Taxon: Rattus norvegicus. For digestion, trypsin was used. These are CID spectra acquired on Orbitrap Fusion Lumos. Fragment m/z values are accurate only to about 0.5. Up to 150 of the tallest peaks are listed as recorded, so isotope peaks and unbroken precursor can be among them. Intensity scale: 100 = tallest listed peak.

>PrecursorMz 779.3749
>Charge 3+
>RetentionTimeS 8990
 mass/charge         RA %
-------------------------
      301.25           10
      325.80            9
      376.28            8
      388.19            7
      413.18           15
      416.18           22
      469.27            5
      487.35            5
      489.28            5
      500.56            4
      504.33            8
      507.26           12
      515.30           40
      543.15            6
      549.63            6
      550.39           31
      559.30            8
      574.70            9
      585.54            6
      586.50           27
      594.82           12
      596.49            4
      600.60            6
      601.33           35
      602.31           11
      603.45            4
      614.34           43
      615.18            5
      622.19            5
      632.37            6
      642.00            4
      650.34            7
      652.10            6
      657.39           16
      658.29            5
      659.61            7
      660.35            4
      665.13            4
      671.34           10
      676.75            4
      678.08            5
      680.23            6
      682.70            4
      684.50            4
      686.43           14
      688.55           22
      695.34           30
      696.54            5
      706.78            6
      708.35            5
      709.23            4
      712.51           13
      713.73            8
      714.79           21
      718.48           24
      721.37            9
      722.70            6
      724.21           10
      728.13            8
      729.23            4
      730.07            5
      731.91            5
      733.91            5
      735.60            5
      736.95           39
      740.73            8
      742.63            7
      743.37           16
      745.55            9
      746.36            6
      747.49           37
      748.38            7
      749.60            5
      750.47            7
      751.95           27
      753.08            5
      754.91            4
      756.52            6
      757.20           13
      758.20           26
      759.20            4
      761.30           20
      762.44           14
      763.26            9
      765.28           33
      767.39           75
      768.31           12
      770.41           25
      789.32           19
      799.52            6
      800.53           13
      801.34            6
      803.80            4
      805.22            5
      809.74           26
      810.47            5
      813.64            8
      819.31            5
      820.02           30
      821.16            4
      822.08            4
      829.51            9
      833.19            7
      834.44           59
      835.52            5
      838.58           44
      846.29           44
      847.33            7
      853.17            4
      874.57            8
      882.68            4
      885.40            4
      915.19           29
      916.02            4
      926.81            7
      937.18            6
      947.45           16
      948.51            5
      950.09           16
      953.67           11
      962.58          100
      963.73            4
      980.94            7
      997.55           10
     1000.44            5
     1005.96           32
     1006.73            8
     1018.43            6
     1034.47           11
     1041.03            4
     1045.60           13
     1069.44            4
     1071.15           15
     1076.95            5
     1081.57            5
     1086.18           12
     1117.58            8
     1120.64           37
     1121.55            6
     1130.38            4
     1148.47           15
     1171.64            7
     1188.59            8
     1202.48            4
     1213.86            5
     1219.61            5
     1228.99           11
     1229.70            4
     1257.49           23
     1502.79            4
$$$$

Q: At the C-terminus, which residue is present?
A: It is phenylalanine (F).

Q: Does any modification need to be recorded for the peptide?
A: Yes; a TMT 6/10/11-plex tag on the N-terminus and carbamidomethylation on C19.

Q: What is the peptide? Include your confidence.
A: [+229.1629]-YQEALPSVANSTGPHAASC[+57.0215]F
ID confidence: very strong
Also possible: n/a

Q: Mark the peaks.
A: 962.58 = b(17)++; 834.44 = b(5); 846.29 = y(8); 736.95 = b(12)-H2O++; 765.28 = b(13)-H2O++; 1005.96 = b(18)++; 695.34 = b(11)++; 751.95 = y(15)++; 789.32 = y(7); 947.45 = y(9); 1148.47 = y(11); 413.18 = y(3); 686.43 = b(11)-H2O++; 1086.18 = b(19)++; 1034.47 = y(10); 953.67 = b(17)-H2O++; 721.37 = b(4); 574.70 = y(11)++; 1188.59 = b(9); 504.33 = b(2)-NH3; 1117.58 = b(8); 650.34 = b(3); 847.33 = y(8) isotope; 632.37 = b(3)-H2O; 1018.43 = b(7); 1219.61 = y(12); 948.51 = y(9) isotope; 835.52 = b(5) isotope; 1502.79 = y(15)